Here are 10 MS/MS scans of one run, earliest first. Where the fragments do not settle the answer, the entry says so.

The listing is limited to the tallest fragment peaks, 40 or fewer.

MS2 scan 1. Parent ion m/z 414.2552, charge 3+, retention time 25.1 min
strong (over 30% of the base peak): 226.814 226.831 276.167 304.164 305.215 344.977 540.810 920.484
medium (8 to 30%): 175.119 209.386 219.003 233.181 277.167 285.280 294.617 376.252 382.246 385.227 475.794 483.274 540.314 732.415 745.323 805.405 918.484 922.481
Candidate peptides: unidentified

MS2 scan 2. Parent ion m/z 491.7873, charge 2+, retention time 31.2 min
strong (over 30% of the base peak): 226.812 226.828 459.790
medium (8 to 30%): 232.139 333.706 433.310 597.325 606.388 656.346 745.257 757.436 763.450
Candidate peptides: no peptide assigned

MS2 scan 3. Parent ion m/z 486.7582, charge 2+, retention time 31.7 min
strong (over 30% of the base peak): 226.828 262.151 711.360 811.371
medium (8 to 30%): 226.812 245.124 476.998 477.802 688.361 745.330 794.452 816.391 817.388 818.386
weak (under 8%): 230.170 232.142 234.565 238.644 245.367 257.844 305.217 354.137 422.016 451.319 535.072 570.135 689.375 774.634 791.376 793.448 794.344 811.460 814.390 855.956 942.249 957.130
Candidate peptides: unknown

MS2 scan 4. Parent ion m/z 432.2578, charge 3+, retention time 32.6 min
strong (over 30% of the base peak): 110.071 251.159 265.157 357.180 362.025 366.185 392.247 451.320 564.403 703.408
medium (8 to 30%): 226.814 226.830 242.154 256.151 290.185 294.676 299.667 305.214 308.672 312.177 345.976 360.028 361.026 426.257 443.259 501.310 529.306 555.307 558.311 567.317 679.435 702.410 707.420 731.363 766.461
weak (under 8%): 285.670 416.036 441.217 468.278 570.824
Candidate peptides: unassigned

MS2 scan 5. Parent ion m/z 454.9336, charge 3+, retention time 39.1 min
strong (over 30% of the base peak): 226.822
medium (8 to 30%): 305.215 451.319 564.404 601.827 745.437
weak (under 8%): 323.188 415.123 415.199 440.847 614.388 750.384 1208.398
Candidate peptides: no confident match

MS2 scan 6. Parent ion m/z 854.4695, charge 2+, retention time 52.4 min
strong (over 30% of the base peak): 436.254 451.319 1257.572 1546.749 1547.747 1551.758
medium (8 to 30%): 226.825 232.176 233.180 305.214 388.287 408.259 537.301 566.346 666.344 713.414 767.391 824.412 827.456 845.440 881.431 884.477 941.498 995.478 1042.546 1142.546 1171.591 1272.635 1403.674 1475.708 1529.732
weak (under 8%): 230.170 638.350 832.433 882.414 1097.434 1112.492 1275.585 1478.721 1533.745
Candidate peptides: no peptide assigned
Some peaks fit a peptide that may have been co-isolated: [TMTpro]-MTETGGNFDK[TMTpro] (2+, m/z 854.45): 451.319 = y1, 537.301 = b2, 566.346 = y2, 666.344 = b3, 713.414 = y3, 767.391 = b4, 824.412 = b5, 827.456 = y4, 881.431 = b6, 884.477 = y5, 941.498 = y6, 995.478 = b7, 1042.546 = y7, 1142.546 = b8, 1171.591 = y8, 1257.572 = b9, 1272.635 = y9

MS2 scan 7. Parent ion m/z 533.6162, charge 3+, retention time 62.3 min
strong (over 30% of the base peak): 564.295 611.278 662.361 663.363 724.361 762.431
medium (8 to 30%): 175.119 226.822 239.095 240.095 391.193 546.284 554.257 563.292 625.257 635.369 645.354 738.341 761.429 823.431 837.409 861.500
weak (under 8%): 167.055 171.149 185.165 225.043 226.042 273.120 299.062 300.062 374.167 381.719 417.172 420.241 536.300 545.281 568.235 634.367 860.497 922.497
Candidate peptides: not identified

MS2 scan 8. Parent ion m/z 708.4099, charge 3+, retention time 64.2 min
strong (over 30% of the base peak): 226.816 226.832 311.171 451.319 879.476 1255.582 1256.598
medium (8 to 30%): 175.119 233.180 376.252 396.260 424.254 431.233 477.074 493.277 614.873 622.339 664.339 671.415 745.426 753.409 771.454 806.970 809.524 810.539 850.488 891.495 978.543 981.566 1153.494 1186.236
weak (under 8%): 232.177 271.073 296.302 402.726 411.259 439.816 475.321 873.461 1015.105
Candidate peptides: unassigned

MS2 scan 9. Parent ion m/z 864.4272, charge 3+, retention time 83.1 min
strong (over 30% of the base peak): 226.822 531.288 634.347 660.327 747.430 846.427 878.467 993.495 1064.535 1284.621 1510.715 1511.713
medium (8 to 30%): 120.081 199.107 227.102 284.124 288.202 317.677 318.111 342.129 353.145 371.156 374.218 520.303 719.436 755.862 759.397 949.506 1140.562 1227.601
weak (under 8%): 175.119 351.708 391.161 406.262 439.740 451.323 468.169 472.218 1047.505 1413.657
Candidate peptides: no confident match

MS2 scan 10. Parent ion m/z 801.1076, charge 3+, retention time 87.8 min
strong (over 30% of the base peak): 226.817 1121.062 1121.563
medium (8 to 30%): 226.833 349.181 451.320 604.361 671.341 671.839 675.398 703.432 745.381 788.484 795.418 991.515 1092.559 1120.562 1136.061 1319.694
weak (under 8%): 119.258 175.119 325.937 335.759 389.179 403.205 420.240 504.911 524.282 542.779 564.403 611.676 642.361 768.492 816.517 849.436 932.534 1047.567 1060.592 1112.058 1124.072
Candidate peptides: not identified

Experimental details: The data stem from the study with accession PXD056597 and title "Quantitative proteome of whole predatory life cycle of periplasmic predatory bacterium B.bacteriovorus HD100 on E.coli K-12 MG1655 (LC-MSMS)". Material from Bdellovibrio bacteriovorus HD100 was analysed. Sample conditions: strain: HD100 and K-12 MG1655; material: cell pellet; genotype: wild type; medium: Ca/HEPES buffer. Digested with trypsin. Spectra from Orbitrap Fusion Lumos.